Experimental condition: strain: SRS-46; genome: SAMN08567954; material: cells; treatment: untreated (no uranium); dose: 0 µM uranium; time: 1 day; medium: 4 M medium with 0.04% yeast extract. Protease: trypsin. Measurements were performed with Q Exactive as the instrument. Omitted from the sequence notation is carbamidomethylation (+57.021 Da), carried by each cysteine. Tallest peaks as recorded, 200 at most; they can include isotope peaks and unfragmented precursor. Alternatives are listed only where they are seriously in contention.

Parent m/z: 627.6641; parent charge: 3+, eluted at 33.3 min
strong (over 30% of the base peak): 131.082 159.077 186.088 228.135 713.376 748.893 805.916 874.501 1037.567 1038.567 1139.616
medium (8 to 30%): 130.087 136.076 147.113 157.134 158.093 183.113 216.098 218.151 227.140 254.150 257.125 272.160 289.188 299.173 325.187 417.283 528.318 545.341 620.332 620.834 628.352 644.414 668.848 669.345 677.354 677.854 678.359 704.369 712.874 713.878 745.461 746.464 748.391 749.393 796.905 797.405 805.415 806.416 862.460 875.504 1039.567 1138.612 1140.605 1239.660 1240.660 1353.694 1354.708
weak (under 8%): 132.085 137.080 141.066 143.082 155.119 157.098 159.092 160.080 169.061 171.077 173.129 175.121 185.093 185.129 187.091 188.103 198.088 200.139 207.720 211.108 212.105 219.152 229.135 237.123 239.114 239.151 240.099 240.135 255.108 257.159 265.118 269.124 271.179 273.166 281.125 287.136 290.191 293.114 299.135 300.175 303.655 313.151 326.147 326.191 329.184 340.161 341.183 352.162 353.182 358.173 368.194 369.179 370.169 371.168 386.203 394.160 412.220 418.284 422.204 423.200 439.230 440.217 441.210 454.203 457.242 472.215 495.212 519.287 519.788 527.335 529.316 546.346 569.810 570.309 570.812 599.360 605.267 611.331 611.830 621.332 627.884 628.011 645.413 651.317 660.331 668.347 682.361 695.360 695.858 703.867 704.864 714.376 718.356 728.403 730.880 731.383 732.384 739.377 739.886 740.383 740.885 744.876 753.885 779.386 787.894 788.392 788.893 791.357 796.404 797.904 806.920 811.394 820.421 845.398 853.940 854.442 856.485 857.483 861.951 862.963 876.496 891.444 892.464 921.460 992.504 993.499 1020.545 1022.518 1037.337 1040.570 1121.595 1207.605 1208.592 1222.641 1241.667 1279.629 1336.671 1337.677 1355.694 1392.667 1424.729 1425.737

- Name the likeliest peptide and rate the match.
  1. SALNAANTTYETVQKAAK (firm)

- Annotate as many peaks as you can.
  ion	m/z
a2	131.082
b2	159.077
y9 13C	1038.567
y9	1037.567
LN internal	228.135
NA internal	186.088
y8	874.501
y10 13C	1139.616
y7	745.461
y10	1138.612
immonium Y	136.076
y8 13C	875.504
y13 2+	712.874
y3	289.188
y1	147.113
y11 13C	1240.660
NAA internal	257.125
y5	545.341
b3	272.160
ALN internal	299.173
NA-CO internal	158.093
y4	417.283
y2	218.151
y14 2+	748.391
y11	1239.660
y12 2+	677.354
y7 13C	746.464
y15 2+	805.415
b15 2+ 13C	797.405
AL-CO internal	157.134
y11 2+ 13C	620.834
y12	1353.694
b15 2+	796.905
y9 13C2	1039.567
NT internal	216.098
y6	644.414
y1-NH3	130.087
b3-H2O	254.150
y12-NH3 2+	668.848
y12-NH3 2+ 13C	669.345
y13-NH3 2+	704.369
y11 2+	620.332
y5-NH3	528.318
y5 13C	546.346
y2-H2O	200.139
y13-NH3 2+ 13C	704.864
y10 2+	569.810
b15 2+ 13C2	797.904
b4-NH3	369.179
NAAN internal	371.168
b5	457.242
ANT internal	287.136
y13 13C	1425.737
y8-H2O	856.485
y11 13C2	1241.667
y10 2+ 13C	570.309
y12-H2O 2+	668.347
y14-NH3 2+ 13C	740.383
a2 13C	132.085
y9 2+ 13C	519.788
y14-NH3 2+	739.886
y12-NH3	1336.671
b5-NH3	440.217
b2-H2O	141.066
YE internal	293.114
b15-NH3 2+ 13C	788.893
y6 13C	645.413
NT-H2O internal	198.088
y9 2+	519.287
b15-NH3 2+	788.392
AL internal	185.129
y8-H2O 13C	857.483
y4 13C	418.284
b2 13C	160.080
AANT internal	358.173
y13	1424.729
ALN internal 13C	300.175
y13-H2O 2+	703.867
TVQ internal	329.184
b4	386.203
QK internal	257.159
TYE internal	394.160
y9-NH3	1020.545
TY-CO internal	237.123
NT-CO internal	188.103
ANT-H2O internal	269.124
y10-NH3	1121.595
y11-H2O 2+	611.331
b3 13C	273.166
y16 2+	861.951
y11-H2O 2+ 13C	611.830
y12-NH3 13C	1337.677
y11 2+ 13C2	621.332
b15-H2O 2+	787.894
TY internal	265.118
y11-NH3	1222.641
y2 13C	219.152
b4-H2O	368.194
y15-H2O 2+	796.404
y3 13C	290.191
NA internal 13C	187.091
y14-NH3 2+ 13C2	740.885
immonium Y 13C	137.080
y10 2+ 13C2	570.812
AA internal	143.082
b5-H2O	439.230
TTYE internal	495.212
y3-H2O	271.179
y9 13C3	1040.570

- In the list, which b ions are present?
  b2, b3, b4, b5 and b15.

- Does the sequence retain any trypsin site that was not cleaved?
  Missed after K15; count 1.

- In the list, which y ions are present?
  y1, y2, y3, y4, y5, y6, y7, y8, y9, y10, y11, y12, y13, y14, y15 and y16.

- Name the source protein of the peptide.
  Phasin (PHA-granule associated protein) (VL15_23155, A0A0J5WHF0, Burkholderia cepacia), residues 137 to 154.